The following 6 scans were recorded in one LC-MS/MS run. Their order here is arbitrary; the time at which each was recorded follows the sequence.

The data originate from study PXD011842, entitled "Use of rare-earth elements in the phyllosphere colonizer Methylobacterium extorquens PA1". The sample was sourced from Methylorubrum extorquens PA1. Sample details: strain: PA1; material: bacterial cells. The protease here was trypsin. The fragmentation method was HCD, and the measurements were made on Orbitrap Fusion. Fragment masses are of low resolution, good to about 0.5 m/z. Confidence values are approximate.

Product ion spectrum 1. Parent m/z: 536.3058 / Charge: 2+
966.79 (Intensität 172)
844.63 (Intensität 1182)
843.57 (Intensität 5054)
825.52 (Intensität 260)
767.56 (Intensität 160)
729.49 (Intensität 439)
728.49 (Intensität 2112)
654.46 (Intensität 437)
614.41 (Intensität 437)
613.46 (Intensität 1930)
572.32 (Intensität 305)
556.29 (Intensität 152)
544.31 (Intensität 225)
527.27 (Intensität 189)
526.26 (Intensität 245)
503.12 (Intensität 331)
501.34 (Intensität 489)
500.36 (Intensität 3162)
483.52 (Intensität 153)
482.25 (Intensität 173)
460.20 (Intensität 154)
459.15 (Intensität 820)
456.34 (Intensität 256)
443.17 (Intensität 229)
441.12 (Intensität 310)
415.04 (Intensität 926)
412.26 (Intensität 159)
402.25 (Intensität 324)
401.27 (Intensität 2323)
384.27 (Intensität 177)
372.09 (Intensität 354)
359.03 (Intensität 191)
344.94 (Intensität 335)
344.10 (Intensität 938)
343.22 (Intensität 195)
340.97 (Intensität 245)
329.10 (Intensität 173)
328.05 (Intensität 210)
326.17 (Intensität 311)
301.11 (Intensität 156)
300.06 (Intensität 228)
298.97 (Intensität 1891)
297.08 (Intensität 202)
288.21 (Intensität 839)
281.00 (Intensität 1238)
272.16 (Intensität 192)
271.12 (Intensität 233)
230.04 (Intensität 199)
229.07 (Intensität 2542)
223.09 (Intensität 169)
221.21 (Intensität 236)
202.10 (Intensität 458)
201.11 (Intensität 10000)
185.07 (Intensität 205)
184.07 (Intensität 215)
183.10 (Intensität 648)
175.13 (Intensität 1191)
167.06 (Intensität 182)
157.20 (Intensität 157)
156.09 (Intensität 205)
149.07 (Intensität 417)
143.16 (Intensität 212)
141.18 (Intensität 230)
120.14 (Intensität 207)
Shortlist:
* DLDDLVLLR 99%
Fragment ions:
966.79 (Intensität 172) ?
844.63 (Intensität 1182) y7 13C
843.57 (Intensität 5054) y7
825.52 (Intensität 260) y7-18
767.56 (Intensität 160) ?
729.49 (Intensität 439) y6 13C
728.49 (Intensität 2112) y6
654.46 (Intensität 437) ?
614.41 (Intensität 437) y5 13C
613.46 (Intensität 1930) y5
572.32 (Intensität 305) b5
556.29 (Intensität 152) ?
544.31 (Intensität 225) a5
527.27 (Intensität 189) ?
526.26 (Intensität 245) ?
503.12 (Intensität 331) ?
501.34 (Intensität 489) y4 13C
500.36 (Intensität 3162) y4
483.52 (Intensität 153) ?
482.25 (Intensität 173) ?
460.20 (Intensität 154) b4 13C
459.15 (Intensität 820) b4
456.34 (Intensität 256) ?
443.17 (Intensität 229) ?
441.12 (Intensität 310) b4-18
415.04 (Intensität 926) ?
412.26 (Intensität 159) ?
402.25 (Intensität 324) y3 13C
401.27 (Intensität 2323) y3
384.27 (Intensität 177) ?
372.09 (Intensität 354) ?
359.03 (Intensität 191) ?
344.94 (Intensität 335) ?
344.10 (Intensität 938) b3
343.22 (Intensität 195) ?
340.97 (Intensität 245) ?
329.10 (Intensität 173) ?
328.05 (Intensität 210) ?
326.17 (Intensität 311) b3-18
301.11 (Intensität 156) ?
300.06 (Intensität 228) ?
298.97 (Intensität 1891) ?
297.08 (Intensität 202) ?
288.21 (Intensität 839) y2
281.00 (Intensität 1238) ?
272.16 (Intensität 192) ?
271.12 (Intensität 233) y2-17
230.04 (Intensität 199) ?
229.07 (Intensität 2542) b2
223.09 (Intensität 169) ?
221.21 (Intensität 236) ?
202.10 (Intensität 458) ?
201.11 (Intensität 10000) a2
185.07 (Intensität 205) ?
184.07 (Intensität 215) ?
183.10 (Intensität 648) ?
175.13 (Intensität 1191) y1
167.06 (Intensität 182) ?
157.20 (Intensität 157) ?
156.09 (Intensität 205) ?
149.07 (Intensität 417) ?
143.16 (Intensität 212) ?
141.18 (Intensität 230) ?
120.14 (Intensität 207) ?
RT (min): 89.5

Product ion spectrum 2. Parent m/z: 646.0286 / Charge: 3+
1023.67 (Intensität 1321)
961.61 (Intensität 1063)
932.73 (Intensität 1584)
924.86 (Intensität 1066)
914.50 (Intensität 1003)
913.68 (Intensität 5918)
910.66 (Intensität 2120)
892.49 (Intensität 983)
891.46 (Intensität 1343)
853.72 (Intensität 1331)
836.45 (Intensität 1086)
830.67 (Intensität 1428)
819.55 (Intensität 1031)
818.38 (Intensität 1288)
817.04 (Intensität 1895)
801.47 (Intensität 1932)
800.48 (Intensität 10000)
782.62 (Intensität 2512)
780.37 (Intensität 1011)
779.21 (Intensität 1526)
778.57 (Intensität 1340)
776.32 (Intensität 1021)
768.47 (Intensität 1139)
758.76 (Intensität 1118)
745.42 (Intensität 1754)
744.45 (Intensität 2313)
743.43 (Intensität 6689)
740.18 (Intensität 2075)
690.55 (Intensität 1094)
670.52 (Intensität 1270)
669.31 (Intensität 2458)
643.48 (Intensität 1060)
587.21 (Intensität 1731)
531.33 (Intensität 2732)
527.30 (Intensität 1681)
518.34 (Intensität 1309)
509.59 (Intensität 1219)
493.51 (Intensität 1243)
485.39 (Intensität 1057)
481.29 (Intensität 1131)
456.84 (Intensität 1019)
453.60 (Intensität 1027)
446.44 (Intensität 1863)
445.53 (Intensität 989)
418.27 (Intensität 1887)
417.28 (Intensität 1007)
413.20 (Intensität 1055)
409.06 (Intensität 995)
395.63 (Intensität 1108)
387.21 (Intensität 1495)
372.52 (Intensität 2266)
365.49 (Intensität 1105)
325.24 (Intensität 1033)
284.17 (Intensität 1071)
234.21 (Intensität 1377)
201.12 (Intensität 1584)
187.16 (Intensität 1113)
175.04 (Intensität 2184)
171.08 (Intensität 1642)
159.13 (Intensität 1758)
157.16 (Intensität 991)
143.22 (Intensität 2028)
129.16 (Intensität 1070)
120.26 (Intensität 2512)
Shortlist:
* AVAPGIGAMAALIGPDLATAR 99%
Fragment ions:
1023.67 (Intensität 1321) b12
961.61 (Intensität 1063) ?
932.73 (Intensität 1584) ?
924.86 (Intensität 1066) ?
914.50 (Intensität 1003) y9 13C
913.68 (Intensität 5918) y9
910.66 (Intensität 2120) ?
892.49 (Intensität 983) ?
891.46 (Intensität 1343) ?
853.72 (Intensität 1331) ?
836.45 (Intensität 1086) ?
830.67 (Intensität 1428) ?
819.55 (Intensität 1031) ?
818.38 (Intensität 1288) ?
817.04 (Intensität 1895) ?
801.47 (Intensität 1932) y8 13C
800.48 (Intensität 10000) y8
782.62 (Intensität 2512) ?
780.37 (Intensität 1011) ?
779.21 (Intensität 1526) ?
778.57 (Intensität 1340) ?
776.32 (Intensität 1021) ?
768.47 (Intensität 1139) b9
758.76 (Intensität 1118) ?
745.42 (Intensität 1754) ?
744.45 (Intensität 2313) y7 13C
743.43 (Intensität 6689) y7
740.18 (Intensität 2075) ?
690.55 (Intensität 1094) ?
670.52 (Intensität 1270) ?
669.31 (Intensität 2458) ?
643.48 (Intensität 1060) ?
587.21 (Intensität 1731) ?
531.33 (Intensität 2732) y5
527.30 (Intensität 1681) ?
518.34 (Intensität 1309) ?
509.59 (Intensität 1219) ?
493.51 (Intensität 1243) ?
485.39 (Intensität 1057) ?
481.29 (Intensität 1131) a6
456.84 (Intensität 1019) ?
453.60 (Intensität 1027) ?
446.44 (Intensität 1863) ?
445.53 (Intensität 989) ?
418.27 (Intensität 1887) y4
417.28 (Intensität 1007) ?
413.20 (Intensität 1055) ?
409.06 (Intensität 995) ?
395.63 (Intensität 1108) ?
387.21 (Intensität 1495) ?
372.52 (Intensität 2266) ?
365.49 (Intensität 1105) ?
325.24 (Intensität 1033) ?
284.17 (Intensität 1071) ?
234.21 (Intensität 1377) ?
201.12 (Intensität 1584) ?
187.16 (Intensität 1113) ?
175.04 (Intensität 2184) y1
171.08 (Intensität 1642) b2
159.13 (Intensität 1758) ?
157.16 (Intensität 991) y1-18
143.22 (Intensität 2028) a2
129.16 (Intensität 1070) ?
120.26 (Intensität 2512) ?
RT (min): 98.2

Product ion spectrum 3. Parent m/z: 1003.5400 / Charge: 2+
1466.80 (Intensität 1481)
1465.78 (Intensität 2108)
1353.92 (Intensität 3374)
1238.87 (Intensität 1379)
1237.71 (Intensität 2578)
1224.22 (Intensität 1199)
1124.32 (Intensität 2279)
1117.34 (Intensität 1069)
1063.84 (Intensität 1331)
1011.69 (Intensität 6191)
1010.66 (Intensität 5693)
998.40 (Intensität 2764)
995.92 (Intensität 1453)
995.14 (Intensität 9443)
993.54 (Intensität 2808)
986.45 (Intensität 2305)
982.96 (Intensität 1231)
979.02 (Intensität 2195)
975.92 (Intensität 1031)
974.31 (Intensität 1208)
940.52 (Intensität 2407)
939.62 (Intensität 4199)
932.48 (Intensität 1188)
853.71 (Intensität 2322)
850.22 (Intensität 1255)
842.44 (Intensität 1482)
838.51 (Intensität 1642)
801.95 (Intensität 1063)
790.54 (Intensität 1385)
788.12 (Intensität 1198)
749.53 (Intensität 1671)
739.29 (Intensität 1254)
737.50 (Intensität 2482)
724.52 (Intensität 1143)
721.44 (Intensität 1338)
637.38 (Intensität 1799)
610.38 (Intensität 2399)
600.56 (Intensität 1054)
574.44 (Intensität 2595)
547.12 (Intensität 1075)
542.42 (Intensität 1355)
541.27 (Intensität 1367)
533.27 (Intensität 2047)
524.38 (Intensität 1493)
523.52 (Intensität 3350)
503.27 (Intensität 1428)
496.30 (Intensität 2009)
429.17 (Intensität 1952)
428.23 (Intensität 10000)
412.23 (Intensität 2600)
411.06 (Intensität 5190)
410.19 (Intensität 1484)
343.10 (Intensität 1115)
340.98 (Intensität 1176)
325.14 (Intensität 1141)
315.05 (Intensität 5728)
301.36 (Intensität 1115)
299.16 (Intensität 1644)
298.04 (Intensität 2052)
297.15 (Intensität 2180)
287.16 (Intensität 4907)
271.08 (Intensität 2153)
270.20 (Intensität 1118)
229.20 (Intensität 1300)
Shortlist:
* QWLILDNIATTYAGSALR 99%
Fragment ions:
1466.80 (Intensität 1481) y14 13C
1465.78 (Intensität 2108) y14
1353.92 (Intensität 3374) ?
1238.87 (Intensität 1379) y12 13C
1237.71 (Intensität 2578) y12
1224.22 (Intensität 1199) ?
1124.32 (Intensität 2279) ?
1117.34 (Intensität 1069) ?
1063.84 (Intensität 1331) ?
1011.69 (Intensität 6191) ?
1010.66 (Intensität 5693) y10
998.40 (Intensität 2764) ?
995.92 (Intensität 1453) ?
995.14 (Intensität 9443) ?
993.54 (Intensität 2808) y10-17
986.45 (Intensität 2305) ?
982.96 (Intensität 1231) ?
979.02 (Intensität 2195) ?
975.92 (Intensität 1031) ?
974.31 (Intensität 1208) ?
940.52 (Intensität 2407) y9 13C
939.62 (Intensität 4199) y9
932.48 (Intensität 1188) ?
853.71 (Intensität 2322) ?
850.22 (Intensität 1255) ?
842.44 (Intensität 1482) ?
838.51 (Intensität 1642) y8
801.95 (Intensität 1063) ?
790.54 (Intensität 1385) ?
788.12 (Intensität 1198) ?
749.53 (Intensität 1671) ?
739.29 (Intensität 1254) ?
737.50 (Intensität 2482) y7
724.52 (Intensität 1143) ?
721.44 (Intensität 1338) ?
637.38 (Intensität 1799) b5-17
610.38 (Intensität 2399) ?
600.56 (Intensität 1054) ?
574.44 (Intensität 2595) y6
547.12 (Intensität 1075) ?
542.42 (Intensität 1355) ?
541.27 (Intensität 1367) b4
533.27 (Intensität 2047) ?
524.38 (Intensität 1493) ?
523.52 (Intensität 3350) b4-18
503.27 (Intensität 1428) y5
496.30 (Intensität 2009) ?
429.17 (Intensität 1952) b3 13C
428.23 (Intensität 10000) b3
412.23 (Intensität 2600) ?
411.06 (Intensität 5190) ?
410.19 (Intensität 1484) b3-18
343.10 (Intensität 1115) ?
340.98 (Intensität 1176) ?
325.14 (Intensität 1141) ?
315.05 (Intensität 5728) b2
301.36 (Intensität 1115) ?
299.16 (Intensität 1644) ?
298.04 (Intensität 2052) ?
297.15 (Intensität 2180) b2-18
287.16 (Intensität 4907) a2
271.08 (Intensität 2153) ?
270.20 (Intensität 1118) y2-18
229.20 (Intensität 1300) ?
RT (min): 101.2

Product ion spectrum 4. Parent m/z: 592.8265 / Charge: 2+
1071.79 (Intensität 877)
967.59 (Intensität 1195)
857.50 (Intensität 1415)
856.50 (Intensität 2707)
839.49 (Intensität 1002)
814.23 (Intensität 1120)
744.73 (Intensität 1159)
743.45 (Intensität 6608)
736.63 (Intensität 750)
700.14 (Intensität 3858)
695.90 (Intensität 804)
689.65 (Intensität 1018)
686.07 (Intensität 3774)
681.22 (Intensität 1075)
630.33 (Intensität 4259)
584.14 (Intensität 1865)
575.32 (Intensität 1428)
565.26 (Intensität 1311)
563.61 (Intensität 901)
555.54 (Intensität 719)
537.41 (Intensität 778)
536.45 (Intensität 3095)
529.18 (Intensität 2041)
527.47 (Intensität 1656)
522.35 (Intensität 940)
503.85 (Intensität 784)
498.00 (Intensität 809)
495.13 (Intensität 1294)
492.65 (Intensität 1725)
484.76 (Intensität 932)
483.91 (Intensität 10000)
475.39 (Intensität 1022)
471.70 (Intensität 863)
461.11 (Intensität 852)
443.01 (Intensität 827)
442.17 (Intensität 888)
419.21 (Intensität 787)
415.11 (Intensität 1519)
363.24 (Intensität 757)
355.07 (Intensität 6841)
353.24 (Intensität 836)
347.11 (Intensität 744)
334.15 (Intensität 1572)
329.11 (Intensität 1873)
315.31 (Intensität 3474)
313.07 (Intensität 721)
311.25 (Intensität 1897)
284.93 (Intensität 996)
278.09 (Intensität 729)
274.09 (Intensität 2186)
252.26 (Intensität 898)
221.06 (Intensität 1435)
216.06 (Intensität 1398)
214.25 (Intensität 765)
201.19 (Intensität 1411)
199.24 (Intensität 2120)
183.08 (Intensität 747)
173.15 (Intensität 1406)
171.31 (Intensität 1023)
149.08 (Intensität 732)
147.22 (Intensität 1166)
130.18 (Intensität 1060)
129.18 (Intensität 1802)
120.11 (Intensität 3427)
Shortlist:
* LSQLLTNHMK 99%
Fragment ions:
1071.79 (Intensität 877) ?
967.59 (Intensität 1195) ?
857.50 (Intensität 1415) y7 13C
856.50 (Intensität 2707) y7
839.49 (Intensität 1002) y7-17
814.23 (Intensität 1120) ?
744.73 (Intensität 1159) ?
743.45 (Intensität 6608) y6
736.63 (Intensität 750) ?
700.14 (Intensität 3858) ?
695.90 (Intensität 804) ?
689.65 (Intensität 1018) ?
686.07 (Intensität 3774) ?
681.22 (Intensität 1075) ?
630.33 (Intensität 4259) y5
584.14 (Intensität 1865) precursor-18^2
575.32 (Intensität 1428) ?
565.26 (Intensität 1311) ?
563.61 (Intensität 901) ?
555.54 (Intensität 719) b5
537.41 (Intensität 778) ?
536.45 (Intensität 3095) y9^2
529.18 (Intensität 2041) y4
527.47 (Intensität 1656) ?
522.35 (Intensität 940) ?
503.85 (Intensität 784) ?
498.00 (Intensität 809) ?
495.13 (Intensität 1294) ?
492.65 (Intensität 1725) ?
484.76 (Intensität 932) ?
483.91 (Intensität 10000) y8-18^2
475.39 (Intensität 1022) ?
471.70 (Intensität 863) ?
461.11 (Intensität 852) ?
443.01 (Intensität 827) ?
442.17 (Intensität 888) b4
419.21 (Intensität 787) ?
415.11 (Intensität 1519) y3
363.24 (Intensität 757) y6-18^2
355.07 (Intensität 6841) ?
353.24 (Intensität 836) ?
347.11 (Intensität 744) ?
334.15 (Intensität 1572) ?
329.11 (Intensität 1873) b3
315.31 (Intensität 3474) ?
313.07 (Intensität 721) ?
311.25 (Intensität 1897) b3-18
284.93 (Intensität 996) ?
278.09 (Intensität 729) y2
274.09 (Intensität 2186) ?
252.26 (Intensität 898) ?
221.06 (Intensität 1435) ?
216.06 (Intensität 1398) ?
214.25 (Intensität 765) ?
201.19 (Intensität 1411) b2
199.24 (Intensität 2120) ?
183.08 (Intensität 747) b2-18
173.15 (Intensität 1406) a2
171.31 (Intensität 1023) ?
149.08 (Intensität 732) ?
147.22 (Intensität 1166) y1
130.18 (Intensität 1060) ?
129.18 (Intensität 1802) y1-18
120.11 (Intensität 3427) ?
RT (min): 30.8

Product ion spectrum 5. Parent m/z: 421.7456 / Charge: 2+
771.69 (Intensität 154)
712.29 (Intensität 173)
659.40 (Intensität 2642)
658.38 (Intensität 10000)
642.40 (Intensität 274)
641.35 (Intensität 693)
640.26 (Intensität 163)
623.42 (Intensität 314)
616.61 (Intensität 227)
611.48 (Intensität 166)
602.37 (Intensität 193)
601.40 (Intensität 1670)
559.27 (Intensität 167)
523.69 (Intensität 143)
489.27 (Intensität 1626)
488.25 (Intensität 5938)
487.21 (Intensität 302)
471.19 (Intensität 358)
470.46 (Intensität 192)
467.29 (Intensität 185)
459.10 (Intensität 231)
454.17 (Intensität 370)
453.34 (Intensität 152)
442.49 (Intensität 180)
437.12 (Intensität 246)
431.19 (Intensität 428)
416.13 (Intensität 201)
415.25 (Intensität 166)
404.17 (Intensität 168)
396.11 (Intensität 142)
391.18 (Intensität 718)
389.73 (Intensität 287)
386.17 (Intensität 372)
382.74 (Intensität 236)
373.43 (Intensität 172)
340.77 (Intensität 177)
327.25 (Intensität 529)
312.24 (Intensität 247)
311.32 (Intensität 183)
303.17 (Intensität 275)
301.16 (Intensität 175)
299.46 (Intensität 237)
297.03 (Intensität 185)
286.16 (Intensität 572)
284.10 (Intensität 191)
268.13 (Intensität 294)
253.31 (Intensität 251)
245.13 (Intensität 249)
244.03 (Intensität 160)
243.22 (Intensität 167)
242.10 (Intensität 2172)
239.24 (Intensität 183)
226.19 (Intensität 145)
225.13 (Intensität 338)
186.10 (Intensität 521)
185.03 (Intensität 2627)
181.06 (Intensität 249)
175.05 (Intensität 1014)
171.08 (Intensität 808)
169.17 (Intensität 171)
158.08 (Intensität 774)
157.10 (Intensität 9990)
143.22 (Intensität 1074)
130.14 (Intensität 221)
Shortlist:
* ALGLGQQR 99%
Fragment ions:
771.69 (Intensität 154) ?
712.29 (Intensität 173) ?
659.40 (Intensität 2642) y6 13C
658.38 (Intensität 10000) y6
642.40 (Intensität 274) y6-17 13C
641.35 (Intensität 693) y6-17
640.26 (Intensität 163) ?
623.42 (Intensität 314) ?
616.61 (Intensität 227) ?
611.48 (Intensität 166) ?
602.37 (Intensität 193) y5 13C
601.40 (Intensität 1670) y5
559.27 (Intensität 167) ?
523.69 (Intensität 143) ?
489.27 (Intensität 1626) y4 13C
488.25 (Intensität 5938) y4
487.21 (Intensität 302) ?
471.19 (Intensität 358) y4-17
470.46 (Intensität 192) ?
467.29 (Intensität 185) ?
459.10 (Intensität 231) ?
454.17 (Intensität 370) ?
453.34 (Intensität 152) ?
442.49 (Intensität 180) ?
437.12 (Intensität 246) ?
431.19 (Intensität 428) y3
416.13 (Intensität 201) ?
415.25 (Intensität 166) ?
404.17 (Intensität 168) ?
396.11 (Intensität 142) ?
391.18 (Intensität 718) ?
389.73 (Intensität 287) ?
386.17 (Intensität 372) y7^2
382.74 (Intensität 236) ?
373.43 (Intensität 172) ?
340.77 (Intensität 177) ?
327.25 (Intensität 529) ?
312.24 (Intensität 247) ?
311.32 (Intensität 183) ?
303.17 (Intensität 275) y2
301.16 (Intensität 175) ?
299.46 (Intensität 237) ?
297.03 (Intensität 185) ?
286.16 (Intensität 572) y2-17
284.10 (Intensität 191) ?
268.13 (Intensität 294) ?
253.31 (Intensität 251) ?
245.13 (Intensität 249) ?
244.03 (Intensität 160) ?
243.22 (Intensität 167) ?
242.10 (Intensität 2172) b3
239.24 (Intensität 183) ?
226.19 (Intensität 145) ?
225.13 (Intensität 338) ?
186.10 (Intensität 521) ?
185.03 (Intensität 2627) b2
181.06 (Intensität 249) ?
175.05 (Intensität 1014) y1
171.08 (Intensität 808) ?
169.17 (Intensität 171) ?
158.08 (Intensität 774) ?
157.10 (Intensität 9990) a2
143.22 (Intensität 1074) ?
130.14 (Intensität 221) ?
RT (min): 23.0

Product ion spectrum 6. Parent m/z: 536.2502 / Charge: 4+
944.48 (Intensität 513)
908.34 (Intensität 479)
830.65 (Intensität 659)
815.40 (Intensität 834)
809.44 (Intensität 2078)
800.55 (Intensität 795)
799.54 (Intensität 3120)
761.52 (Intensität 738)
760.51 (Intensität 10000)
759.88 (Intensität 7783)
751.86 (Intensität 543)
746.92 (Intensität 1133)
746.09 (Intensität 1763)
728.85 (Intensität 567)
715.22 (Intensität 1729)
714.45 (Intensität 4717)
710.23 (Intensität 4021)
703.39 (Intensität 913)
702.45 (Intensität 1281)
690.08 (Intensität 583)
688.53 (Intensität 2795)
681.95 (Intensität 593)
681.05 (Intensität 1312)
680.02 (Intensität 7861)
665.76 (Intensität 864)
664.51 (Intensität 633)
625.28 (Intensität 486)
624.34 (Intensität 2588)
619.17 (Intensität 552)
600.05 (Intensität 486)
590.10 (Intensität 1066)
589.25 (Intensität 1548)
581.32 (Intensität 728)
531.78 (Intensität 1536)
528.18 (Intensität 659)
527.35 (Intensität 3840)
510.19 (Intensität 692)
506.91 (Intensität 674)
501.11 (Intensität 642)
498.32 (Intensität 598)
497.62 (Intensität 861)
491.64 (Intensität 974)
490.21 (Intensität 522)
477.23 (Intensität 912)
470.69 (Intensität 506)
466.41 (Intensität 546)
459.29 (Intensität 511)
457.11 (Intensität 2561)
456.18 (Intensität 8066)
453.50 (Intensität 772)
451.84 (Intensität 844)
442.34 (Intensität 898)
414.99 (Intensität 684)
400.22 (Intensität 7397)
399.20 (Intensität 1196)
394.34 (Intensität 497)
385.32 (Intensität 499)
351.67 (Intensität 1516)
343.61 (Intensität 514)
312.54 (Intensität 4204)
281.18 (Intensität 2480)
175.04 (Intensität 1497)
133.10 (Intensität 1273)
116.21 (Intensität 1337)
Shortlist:
* VARDFPEEREEC(+57.02)PAGSHR 99%
Fragment ions:
944.48 (Intensität 513) b8
908.34 (Intensität 479) y15^2
830.65 (Intensität 659) ?
815.40 (Intensität 834) b7
809.44 (Intensität 2078) ?
800.55 (Intensität 795) ?
799.54 (Intensität 3120) b13-18^2
761.52 (Intensität 738) ?
760.51 (Intensität 10000) ?
759.88 (Intensität 7783) b12^2
751.86 (Intensität 543) ?
746.92 (Intensität 1133) ?
746.09 (Intensität 1763) ?
728.85 (Intensität 567) y12^2
715.22 (Intensität 1729) ?
714.45 (Intensität 4717) ?
710.23 (Intensität 4021) ?
703.39 (Intensität 913) ?
702.45 (Intensität 1281) ?
690.08 (Intensität 583) ?
688.53 (Intensität 2795) ?
681.95 (Intensität 593) ?
681.05 (Intensität 1312) ?
680.02 (Intensität 7861) b11^2
665.76 (Intensität 864) ?
664.51 (Intensität 633) y11^2
625.28 (Intensität 486) y6 13C
624.34 (Intensität 2588) y6
619.17 (Intensität 552) ?
600.05 (Intensität 486) ?
590.10 (Intensität 1066) ?
589.25 (Intensität 1548) b5
581.32 (Intensität 728) ?
531.78 (Intensität 1536) precursor-18^4
528.18 (Intensität 659) y5 13C
527.35 (Intensität 3840) y5
510.19 (Intensität 692) y5-17
506.91 (Intensität 674) ?
501.11 (Intensität 642) ?
498.32 (Intensität 598) ?
497.62 (Intensität 861) ?
491.64 (Intensität 974) ?
490.21 (Intensität 522) ?
477.23 (Intensität 912) ?
470.69 (Intensität 506) ?
466.41 (Intensität 546) ?
459.29 (Intensität 511) ?
457.11 (Intensität 2561) y4 13C
456.18 (Intensität 8066) y4
453.50 (Intensität 772) ?
451.84 (Intensität 844) ?
442.34 (Intensität 898) b4
414.99 (Intensität 684) ?
400.22 (Intensität 7397) y10^3
399.20 (Intensität 1196) y3
394.34 (Intensität 497) ?
385.32 (Intensität 499) ?
351.67 (Intensität 1516) ?
343.61 (Intensität 514) ?
312.54 (Intensität 4204) y6^2 or y2
281.18 (Intensität 2480) ?
175.04 (Intensität 1497) y1
133.10 (Intensität 1273) ?
116.21 (Intensität 1337) ?
RT (min): 18.4